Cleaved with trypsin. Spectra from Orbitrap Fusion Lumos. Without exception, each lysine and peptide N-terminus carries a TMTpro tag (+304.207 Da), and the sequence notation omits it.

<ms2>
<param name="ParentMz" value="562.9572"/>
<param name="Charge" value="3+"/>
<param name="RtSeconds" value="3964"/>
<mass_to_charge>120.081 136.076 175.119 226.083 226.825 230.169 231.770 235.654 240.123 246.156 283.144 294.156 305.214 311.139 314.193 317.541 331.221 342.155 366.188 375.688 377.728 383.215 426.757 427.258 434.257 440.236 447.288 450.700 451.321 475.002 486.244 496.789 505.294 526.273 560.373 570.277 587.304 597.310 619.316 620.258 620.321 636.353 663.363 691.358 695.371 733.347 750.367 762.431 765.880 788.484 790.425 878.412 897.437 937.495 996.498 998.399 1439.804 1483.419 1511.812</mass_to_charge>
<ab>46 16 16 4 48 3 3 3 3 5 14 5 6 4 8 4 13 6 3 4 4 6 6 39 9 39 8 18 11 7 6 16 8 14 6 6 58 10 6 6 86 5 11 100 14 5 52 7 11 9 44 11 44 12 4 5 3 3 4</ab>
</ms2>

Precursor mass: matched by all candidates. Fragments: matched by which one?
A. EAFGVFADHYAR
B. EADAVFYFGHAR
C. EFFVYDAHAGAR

Choose B, EADAVFYFGHAR.

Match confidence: confident, 99%
Peaks accounted for: y1 (175.119), y2 (246.156), y3 (383.215), y4 (440.236), y5 (587.304), y5^2 (294.156), y6 (750.367), y6^2 (375.688), y7 (897.437), y8 (996.498), b1 (434.257), b2 (505.294), b3 (620.321), b4 (691.358), b5 (790.425), b6 (937.495), y3-NH3 (366.188), y5-NH3 (570.277), y6-NH3 (733.347), a4 (663.363), a5 (762.431), internal-FY-CO (283.144), internal-FY (311.139), internal-FGH (342.155), immonium F (120.081), immonium Y (136.076), tag ion (305.214)